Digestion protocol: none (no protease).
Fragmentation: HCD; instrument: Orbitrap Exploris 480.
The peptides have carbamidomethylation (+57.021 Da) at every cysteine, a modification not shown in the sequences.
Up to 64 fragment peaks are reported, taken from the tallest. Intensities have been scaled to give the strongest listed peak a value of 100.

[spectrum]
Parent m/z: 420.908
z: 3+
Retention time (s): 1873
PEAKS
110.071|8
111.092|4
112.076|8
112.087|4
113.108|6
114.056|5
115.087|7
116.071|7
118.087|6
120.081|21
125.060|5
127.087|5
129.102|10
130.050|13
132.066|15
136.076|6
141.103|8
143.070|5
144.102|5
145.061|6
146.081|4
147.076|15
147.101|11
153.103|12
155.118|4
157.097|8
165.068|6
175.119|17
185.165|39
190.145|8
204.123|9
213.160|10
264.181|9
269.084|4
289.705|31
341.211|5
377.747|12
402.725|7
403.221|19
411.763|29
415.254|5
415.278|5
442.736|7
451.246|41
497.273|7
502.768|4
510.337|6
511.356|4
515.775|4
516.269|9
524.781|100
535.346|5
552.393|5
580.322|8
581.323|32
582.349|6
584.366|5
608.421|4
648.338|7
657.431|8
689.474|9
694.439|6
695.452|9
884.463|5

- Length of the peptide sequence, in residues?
  The peptide is 11 residues long.

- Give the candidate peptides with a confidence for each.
  VIFPRSPSTTR
Confidence: 0.99
Next best: none

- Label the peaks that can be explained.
  175.119 [y1 +R], 648.338 [y6], 451.246 [y8 2+ +PR], 524.781 [y9 2+ +F], 581.323 [y10 2+ +I], 213.160 [b2 +VI], 884.463 [y8-NH3], 442.736 [y8-NH3 2+], 515.775 [y9-H2O 2+], 516.269 [y9-NH3 2+], 185.165 [a2], 112.087 [Imm-R-NH3], 120.081 [Imm-F]

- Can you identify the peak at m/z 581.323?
  Ion: y10 2+. m/z: 581.323. Corresponds to the last 10 residues (IFPRSPSTTR), charge 2+.

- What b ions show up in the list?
  b2.